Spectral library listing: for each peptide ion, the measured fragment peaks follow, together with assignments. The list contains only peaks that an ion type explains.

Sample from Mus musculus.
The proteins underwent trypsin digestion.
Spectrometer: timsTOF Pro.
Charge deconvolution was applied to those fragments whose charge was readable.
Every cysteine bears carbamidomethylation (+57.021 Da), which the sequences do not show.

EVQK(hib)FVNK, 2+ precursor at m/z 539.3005
201.123 7 a2
261.156 8 y2
339.163 3 b3-18
357.175 4 b3
360.223 13 y3
416.737 16 y6-17^2
507.293 58 y4
553.298 40 b4-18
700.362 25 b5-18
721.427 50 y5
799.439 23 b6-18
849.484 100 y6
1077.590 100 parent
Certainty: 0.90

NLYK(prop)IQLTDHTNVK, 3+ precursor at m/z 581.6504
228.133 1 b2
348.191 2 internal YK(prop)
407.705 1 y7^2
464.247 3 y8^2
505.940 2 y12^3
814.947 3 y13^2
927.496 2 y8
1055.543 8 y9
1168.619 4 y10
1352.755 24 y11
1515.816 100 y12
1628.895 9 y13
1742.941 83 parent
Certainty: 0.90